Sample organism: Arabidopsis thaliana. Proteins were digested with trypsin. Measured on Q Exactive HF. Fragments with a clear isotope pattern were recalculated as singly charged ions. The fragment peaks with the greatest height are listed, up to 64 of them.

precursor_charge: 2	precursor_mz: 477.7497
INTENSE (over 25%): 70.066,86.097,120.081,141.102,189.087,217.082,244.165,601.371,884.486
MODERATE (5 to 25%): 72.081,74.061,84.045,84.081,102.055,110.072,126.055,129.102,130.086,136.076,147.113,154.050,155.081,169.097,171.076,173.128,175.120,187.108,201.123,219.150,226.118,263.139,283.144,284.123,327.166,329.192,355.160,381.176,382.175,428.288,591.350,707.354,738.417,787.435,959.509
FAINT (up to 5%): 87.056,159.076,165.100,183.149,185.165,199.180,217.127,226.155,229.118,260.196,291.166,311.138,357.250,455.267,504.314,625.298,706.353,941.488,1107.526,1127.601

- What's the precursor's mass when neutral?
  The m/z less the proton mass (1.00728), all multiplied by 2, is 953.485 Da.

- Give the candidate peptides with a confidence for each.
  1) SEFYALPK | 99%

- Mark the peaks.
  70.066 = imm P, 84.045 = imm E-H2O, 84.081 = imm K-NH3, 86.097 = imm L/I, 102.055 = imm E, 120.081 = imm F, 129.102 = y1-H2O, 130.086 = y1-NH3, 136.076 = imm Y, 147.113 = y1, 189.087 = a2, 217.082 = b2, 226.155 = y2-H2O, 244.165 = y2, 357.250 = y3, 382.175 = internal-FYA, 428.288 = y4, 591.350 = y5, 738.417 = y6

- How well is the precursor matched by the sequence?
  The calculated m/z is 477.7502, so the error is -1.0 ppm.

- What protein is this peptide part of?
  Villin-1 (VLN1, O81643), residues 889 to 896; number of other genes with the same peptide: 5.

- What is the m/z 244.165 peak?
  The ion y2 accounts for m/z 244.165: the last 2 residues (PK), charge 1+.